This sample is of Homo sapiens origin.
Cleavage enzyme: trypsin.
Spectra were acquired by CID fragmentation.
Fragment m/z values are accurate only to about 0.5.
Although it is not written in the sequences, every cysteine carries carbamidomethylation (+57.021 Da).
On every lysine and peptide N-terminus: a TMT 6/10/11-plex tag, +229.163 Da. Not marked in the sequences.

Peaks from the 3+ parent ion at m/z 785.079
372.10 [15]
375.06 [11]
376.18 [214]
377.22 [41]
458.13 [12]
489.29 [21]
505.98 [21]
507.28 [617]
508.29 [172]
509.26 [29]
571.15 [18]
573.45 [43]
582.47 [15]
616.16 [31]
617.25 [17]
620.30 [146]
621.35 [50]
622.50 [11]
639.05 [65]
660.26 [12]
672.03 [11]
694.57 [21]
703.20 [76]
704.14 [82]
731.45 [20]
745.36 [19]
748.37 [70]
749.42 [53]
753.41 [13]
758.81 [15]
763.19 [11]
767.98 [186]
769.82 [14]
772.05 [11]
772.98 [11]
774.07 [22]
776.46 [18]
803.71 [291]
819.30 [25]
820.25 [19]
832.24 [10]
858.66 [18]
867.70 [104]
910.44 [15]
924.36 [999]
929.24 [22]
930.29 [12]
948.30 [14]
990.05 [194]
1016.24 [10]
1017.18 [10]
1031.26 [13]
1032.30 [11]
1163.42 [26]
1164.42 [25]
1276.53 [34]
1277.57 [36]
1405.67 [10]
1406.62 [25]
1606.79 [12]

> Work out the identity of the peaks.
y1 (376.18); y1 isotope (377.22); y2-H2O (489.29); y2 (507.28); y2 isotope (508.29); b4 (616.16); b4 isotope (617.25); y3 (620.30); y3 isotope (621.35); y10-H2O²⁺ or y10-NH3²⁺ (704.14); y4 (748.37); b12²⁺ (767.98); b13²⁺ (803.71); y5 (819.30); b14²⁺ (867.70); b15²⁺ (924.36); b7 (929.24); b7 isotope (930.29); b9 (1163.42); b10 (1276.53); y10-H2O (1406.62)

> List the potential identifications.
PGTMSPESFLEEAQIMK
Match probability: 0.99